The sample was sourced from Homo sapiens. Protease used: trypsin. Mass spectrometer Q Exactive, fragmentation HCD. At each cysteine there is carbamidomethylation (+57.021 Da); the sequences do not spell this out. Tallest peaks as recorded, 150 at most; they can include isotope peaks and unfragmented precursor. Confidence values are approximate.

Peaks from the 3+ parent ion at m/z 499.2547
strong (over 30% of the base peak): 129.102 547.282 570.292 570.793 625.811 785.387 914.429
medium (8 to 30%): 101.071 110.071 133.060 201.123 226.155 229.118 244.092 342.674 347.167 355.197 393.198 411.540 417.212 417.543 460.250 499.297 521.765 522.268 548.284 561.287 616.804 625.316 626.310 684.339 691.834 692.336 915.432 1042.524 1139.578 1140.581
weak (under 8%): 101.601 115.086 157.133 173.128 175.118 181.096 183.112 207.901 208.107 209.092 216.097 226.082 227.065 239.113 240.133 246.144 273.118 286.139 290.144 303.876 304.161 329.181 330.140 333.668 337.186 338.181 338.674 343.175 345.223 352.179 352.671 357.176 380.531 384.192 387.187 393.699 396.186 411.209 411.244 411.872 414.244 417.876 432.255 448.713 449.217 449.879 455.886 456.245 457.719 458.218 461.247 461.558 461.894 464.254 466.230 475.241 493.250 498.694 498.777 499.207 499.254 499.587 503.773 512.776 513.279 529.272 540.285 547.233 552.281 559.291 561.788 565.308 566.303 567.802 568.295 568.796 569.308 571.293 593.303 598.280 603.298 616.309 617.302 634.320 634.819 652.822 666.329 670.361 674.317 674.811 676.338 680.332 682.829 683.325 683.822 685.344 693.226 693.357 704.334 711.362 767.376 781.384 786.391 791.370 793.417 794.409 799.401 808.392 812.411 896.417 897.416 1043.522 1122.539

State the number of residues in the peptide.
Residues: 13.

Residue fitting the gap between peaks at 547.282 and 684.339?
The peaks are 137.057 apart, matching histidine (H) with residue mass 137.059.

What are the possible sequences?
  IDQPKETHSIGRD - almost certain

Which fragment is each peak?
* 101.07 = imm Q
* 110.07 = imm H
* 201.12 = a(2)
* 216.10 = internal-DQ-CO
* 226.16 = internal-PK
* 229.12 = b(2)
* 239.11 = internal-TH
* 244.09 = internal-DQ
* 273.12 = y(2)-NH3
* 290.14 = y(2)
* 329.18 = a(3)
* 330.14 = y(3)-NH3
* 333.67 = y(6)-H2O 2+
* 337.19 = internal-PKE-H2O
* 338.18 = internal-HSI
* 342.67 = y(6) 2+
* 343.18 = y(6) 2+ 13C
* 347.17 = y(3)
* 355.20 = internal-PKE
* 357.18 = b(3)
* 380.53 = y(10) 3+
* 384.19 = y(7)-H2O 2+
* 393.20 = y(7) 2+
* 393.70 = y(7) 2+ 13C
* 414.24 = internal-SIGR
* 448.71 = y(8)-H2O 2+
* 449.22 = y(8)-H2O 2+ 13C
* 456.25 = internal-PKET
* 457.72 = y(8) 2+
* 458.22 = y(8) 2+ 13C
* 460.25 = y(4)
* 461.56 = y(12) 3+
* 461.89 = y(12) 3+ 13C
* 466.23 = b(8)-H2O 2+
* 475.24 = b(8) 2+
* 493.25 = p-H2O 3+
* 499.25 = p 3+
* 499.59 = p 3+ 13C
* 521.77 = y(9) 2+
* 522.27 = y(9) 2+ 13C
* 529.27 = y(5)-H2O
* 547.28 = y(5)
* 548.28 = y(5) 13C
* 561.29 = y(10)-H2O 2+
* 561.79 = y(10)-H2O 2+ 13C
* 570.29 = y(10) 2+
* 570.79 = y(10) 2+ 13C
* 571.29 = y(10) 2+ 13C2
* 593.30 = internal-PKETH
* 625.32 = y(11)-H2O 2+
* 625.81 = y(11)-NH3 2+
* 626.31 = y(11)-NH3 2+ 13C
* 634.32 = y(11) 2+
* 634.82 = y(11) 2+ 13C
* 666.33 = y(6)-H2O
* 680.33 = internal-PKETHS
* 682.83 = y(12)-H2O 2+
* 683.33 = y(12)-NH3 2+
* 683.82 = y(12)-NH3 2+ 13C
* 684.34 = y(6)
* 685.34 = y(6) 13C
* 691.83 = y(12) 2+
* 692.34 = y(12) 2+ 13C
* 693.36 = b(6)-H2O
* 711.36 = b(6)
* 767.38 = y(7)-H2O
* 785.39 = y(7)
* 786.39 = y(7) 13C
* 794.41 = b(7)-H2O
* 812.41 = b(7)
* 896.42 = y(8)-H2O
* 897.42 = y(8)-H2O 13C
* 914.43 = y(8)
* 915.43 = y(8) 13C
* 1042.52 = y(9)
* 1043.52 = y(9) 13C
* 1139.58 = y(10)
* 1140.58 = y(10) 13C